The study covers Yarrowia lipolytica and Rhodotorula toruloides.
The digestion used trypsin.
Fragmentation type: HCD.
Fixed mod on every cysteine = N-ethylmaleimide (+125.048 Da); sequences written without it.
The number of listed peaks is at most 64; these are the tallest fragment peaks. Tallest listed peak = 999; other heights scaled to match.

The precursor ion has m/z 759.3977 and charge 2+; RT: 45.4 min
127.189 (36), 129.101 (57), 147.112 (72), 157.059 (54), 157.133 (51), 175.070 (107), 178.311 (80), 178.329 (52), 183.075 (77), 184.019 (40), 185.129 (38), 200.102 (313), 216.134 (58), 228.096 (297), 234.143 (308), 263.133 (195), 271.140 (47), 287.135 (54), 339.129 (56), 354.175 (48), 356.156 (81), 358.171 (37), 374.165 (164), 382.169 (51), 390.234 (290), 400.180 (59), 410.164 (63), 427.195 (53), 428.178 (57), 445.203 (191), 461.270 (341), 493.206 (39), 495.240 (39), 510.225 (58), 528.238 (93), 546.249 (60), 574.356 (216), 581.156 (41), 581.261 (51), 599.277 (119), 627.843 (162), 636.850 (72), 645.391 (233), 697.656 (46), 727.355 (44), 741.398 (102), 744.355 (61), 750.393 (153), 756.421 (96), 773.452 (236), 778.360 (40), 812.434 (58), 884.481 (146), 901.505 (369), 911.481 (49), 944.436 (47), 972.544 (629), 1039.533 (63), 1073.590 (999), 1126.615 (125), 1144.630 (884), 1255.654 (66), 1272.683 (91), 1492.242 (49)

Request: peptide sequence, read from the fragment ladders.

With m/z 759.3977 and charge 2+, the precursor has a neutral mass of 1516.781 Da.

For the y series, read from the C-terminus and start from water plus a proton (19.018):
y1 147.112: +128.094 = K
y2 234.143: +87.031 = S
y? 390.234: +156.091 = a gap that could be R, or G + V
y? 461.270: +71.036 = A
y? 574.356: +113.086 = L/I
y? 645.391: +71.035 = A
y? 773.452: +128.061 = Q
y? 901.505: +128.053 = Q
y? 972.544: +71.039 = A
y? 1073.590: +101.046 = T
y? 1144.630: +71.040 = A
y? 1272.683: +128.053 = Q
Remainder from the last y ion to MH+: 245.11 = a gap, not read here

Reading from the N-terminal end, the b series starts at a proton (1.007):
b2 175.070: +174.063 = possibly S + S
b4 374.165: +199.095 = a gap that could be A + Q
b5 445.203: +71.038 = A
b6 546.249: +101.046 = T
b? 944.436: +398.187 = a gap, not read here

Joining the ladders at b 175.070 and y 1272.683: 71.04 = A

These singly charged ions give only part of the sequence: <174.063>AQATAQQALA<156.091>SK. L = Leu or Ile.

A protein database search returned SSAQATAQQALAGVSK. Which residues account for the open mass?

The gap of 174.063 is SS, calculated 174.064.
The gap of 156.091 is GV, calculated 156.090.
Whole peptide: calculated 1516.785 Da, measured 1516.781.

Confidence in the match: near certain, 99%
Ions assigned: y1-H2O = 129.101, y1 = 147.112, b2-H2O = 157.059, int AL-CO = 157.133, b2 = 175.070, int AL = 185.129, int AQ = 200.102, y2-H2O = 216.134, b3-H2O = 228.096, y2 = 234.143, int AQA = 271.140, int SAQ = 287.135, b4-H2O = 356.156, int SAQA = 358.171, b4 = 374.165, y4 = 390.234, b5-H2O = 427.195, b5-NH3 = 428.178, b5 = 445.203, y5 = 461.270, b6-H2O = 528.238, b6 = 546.249, y6 = 574.356, b7-H2O = 599.277, y13-H2O^2 = 627.843, y13^2 = 636.850, y7 = 645.391, parent-H2O^2 = 750.393, y8-NH3 = 756.421, y8 = 773.452, y9-NH3 = 884.481, y9 = 901.505, b10 = 944.436, y10 = 972.544, y11 = 1073.590, y12-H2O = 1126.615, y12 = 1144.630, y13-NH3 = 1255.654, y13 = 1272.683